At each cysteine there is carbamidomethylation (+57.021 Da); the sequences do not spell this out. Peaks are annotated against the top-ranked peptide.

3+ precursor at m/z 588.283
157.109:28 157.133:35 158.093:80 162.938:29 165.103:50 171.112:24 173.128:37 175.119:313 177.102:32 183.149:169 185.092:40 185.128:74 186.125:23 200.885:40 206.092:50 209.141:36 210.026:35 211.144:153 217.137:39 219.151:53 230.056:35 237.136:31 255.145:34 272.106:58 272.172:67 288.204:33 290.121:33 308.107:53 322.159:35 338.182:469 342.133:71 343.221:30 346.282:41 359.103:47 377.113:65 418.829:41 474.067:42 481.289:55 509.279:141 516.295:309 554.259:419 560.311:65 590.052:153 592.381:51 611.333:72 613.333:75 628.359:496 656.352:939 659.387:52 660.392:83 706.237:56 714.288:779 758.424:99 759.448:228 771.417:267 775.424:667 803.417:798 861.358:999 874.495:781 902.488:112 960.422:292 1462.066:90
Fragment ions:
| m/z | ion |
|---|---|
| 861.358 | y6 |
| 656.352 | b6 |
| 803.417 | b7 |
| 874.495 | a8 |
| 714.288 | y5 |
| 775.424 | a7 |
| 628.359 | a6 |
| 338.182 | y2 |
| 554.259 | y4 |
| 175.119 | y1 |
| 960.422 | y7 |
| 509.279 | b5 |
| 902.488 | b8 |
| 158.093 | y1-NH3 |
| 377.113 | int CSE |
| 481.289 | a5 |
| 308.107 | int FC |
| 359.103 | int CSE-H2O |
| 185.092 | int PS |
| 255.145 | b5(2+) |
| 237.136 | b2-NH3 |
| 157.109 | y1-H2O |
Assignment: RPPSAFFVFCSEYR
Confidence in the match: 99%
Modified residues: only the fixed ones; Calculated mass: 1761.8297 Da; Share of listed intensity explained: 72%; Backbone bonds with an ion: 8 of 13; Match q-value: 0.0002; Precursor neutral mass: 1761.827 Da

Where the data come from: Experimental condition: organism: Carassius carassius. Proteolysis was carried out with trypsin. Recorded on Q Exactive.